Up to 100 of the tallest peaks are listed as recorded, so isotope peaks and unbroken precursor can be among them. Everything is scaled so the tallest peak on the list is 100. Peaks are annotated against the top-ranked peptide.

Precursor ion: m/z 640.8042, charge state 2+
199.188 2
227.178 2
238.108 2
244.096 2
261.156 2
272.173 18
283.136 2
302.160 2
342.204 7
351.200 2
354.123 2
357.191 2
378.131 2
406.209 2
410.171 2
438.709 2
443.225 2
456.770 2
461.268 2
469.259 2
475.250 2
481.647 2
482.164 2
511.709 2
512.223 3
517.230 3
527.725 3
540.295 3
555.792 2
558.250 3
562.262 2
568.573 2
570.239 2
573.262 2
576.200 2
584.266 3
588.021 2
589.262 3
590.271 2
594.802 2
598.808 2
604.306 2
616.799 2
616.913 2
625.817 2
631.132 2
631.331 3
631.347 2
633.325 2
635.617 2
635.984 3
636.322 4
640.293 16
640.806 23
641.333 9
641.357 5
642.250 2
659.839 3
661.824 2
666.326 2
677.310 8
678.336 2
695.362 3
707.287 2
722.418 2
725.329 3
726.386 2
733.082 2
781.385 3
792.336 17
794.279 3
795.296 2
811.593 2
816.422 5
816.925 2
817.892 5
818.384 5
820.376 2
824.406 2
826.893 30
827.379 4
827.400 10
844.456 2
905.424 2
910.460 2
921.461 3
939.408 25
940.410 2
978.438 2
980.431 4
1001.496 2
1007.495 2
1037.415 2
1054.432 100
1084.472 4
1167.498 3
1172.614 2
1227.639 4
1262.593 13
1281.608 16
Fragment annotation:
ion	m/z
b2	227.178
b3	342.204
y9 2+	527.725
y5-H2O	573.262
y10 2+	584.266
precursor 2+	640.806
y7	792.336
y8	939.408
y8 13C	940.410
y9-NH3	1037.415
y9	1054.432
y10	1167.498
Candidate sequences:
#1 IIDFNSDEAEK (confidence 35%)
Neutral mass: 1279.594 Da

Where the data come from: Enzyme: trypsin. Acquired on timsTOF Pro.